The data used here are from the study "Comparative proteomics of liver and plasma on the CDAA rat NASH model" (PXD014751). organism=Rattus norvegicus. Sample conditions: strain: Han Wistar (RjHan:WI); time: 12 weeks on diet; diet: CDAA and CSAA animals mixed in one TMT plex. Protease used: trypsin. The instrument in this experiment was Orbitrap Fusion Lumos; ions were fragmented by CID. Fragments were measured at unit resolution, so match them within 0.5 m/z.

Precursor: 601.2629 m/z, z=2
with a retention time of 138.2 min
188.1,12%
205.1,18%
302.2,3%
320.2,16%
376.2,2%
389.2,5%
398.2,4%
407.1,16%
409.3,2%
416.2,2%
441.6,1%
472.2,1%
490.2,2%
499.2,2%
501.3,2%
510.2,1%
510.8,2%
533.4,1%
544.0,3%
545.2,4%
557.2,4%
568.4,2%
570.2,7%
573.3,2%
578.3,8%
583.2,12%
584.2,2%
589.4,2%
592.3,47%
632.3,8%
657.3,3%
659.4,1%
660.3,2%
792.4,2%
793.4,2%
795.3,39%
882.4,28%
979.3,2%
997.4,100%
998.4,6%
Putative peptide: [TMT6plex]-GEESYSDW (confidence 99%)
Mods: a TMT 6/10/11-plex tag on the N-terminus | Chemical formula: C50[13C]4H73N10[15N]O20 | Calculated monoisotopic mass: 1200.5138 Da | Explained intensity: 84% | Cleavages seen: 5 of 7 | Protein: Similar to phospholipase A2, group XIIB, isoform CRA_c (Pla2g12b, A6K3U7) | Specificity: one end was not made by the enzyme
Assigned peaks: y(1)-NH3 = 188.1 | y(1) = 205.1 | y(2)-H2O = 302.2 | y(2) = 320.2 | y(3)-H2O = 389.2 | b(2)-H2O = 398.2 | y(3) = 407.1 | b(3) = 545.2 | y(4) = 570.2 | parent-H2O^2 = 592.3 | b(4) = 632.3 | y(5) = 657.3 | b(5) = 795.3 | b(6) = 882.4 | b(7)-H2O = 979.3 | b(7) = 997.4 | b(7) iso1 = 998.4